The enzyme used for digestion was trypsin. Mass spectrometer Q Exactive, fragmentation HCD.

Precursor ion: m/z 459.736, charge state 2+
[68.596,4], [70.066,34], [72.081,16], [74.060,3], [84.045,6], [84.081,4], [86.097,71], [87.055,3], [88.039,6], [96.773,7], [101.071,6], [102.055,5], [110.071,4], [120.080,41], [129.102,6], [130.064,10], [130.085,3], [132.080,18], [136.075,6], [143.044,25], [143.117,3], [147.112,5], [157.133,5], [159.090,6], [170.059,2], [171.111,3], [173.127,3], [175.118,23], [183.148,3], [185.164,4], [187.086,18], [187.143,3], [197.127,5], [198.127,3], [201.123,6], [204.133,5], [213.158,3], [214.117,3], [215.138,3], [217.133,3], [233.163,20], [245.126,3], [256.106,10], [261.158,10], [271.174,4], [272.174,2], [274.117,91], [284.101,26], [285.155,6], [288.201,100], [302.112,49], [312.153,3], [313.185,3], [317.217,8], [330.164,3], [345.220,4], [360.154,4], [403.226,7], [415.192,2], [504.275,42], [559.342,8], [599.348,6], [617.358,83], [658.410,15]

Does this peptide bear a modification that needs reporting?
Nope.

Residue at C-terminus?
The residue is arginine (R).

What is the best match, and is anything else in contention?
DWLTDIR, probability 0.90

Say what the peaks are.
175.118 y1; 288.201 y2; 403.226 y3; 504.275 y4; 617.358 y5; 302.112 b2; 415.192 b3; 271.174 y2-NH3; 599.348 y5-H2O; 284.101 b2-H2O; 88.039 a1; 274.117 a2; 187.143 internal LT-CO; 197.127 internal LT-H2O; 215.138 internal LT; 312.153 internal LTD-H2O; 330.164 internal LTD; 74.060 T immonium; 86.097 L/I immonium; 159.090 W immonium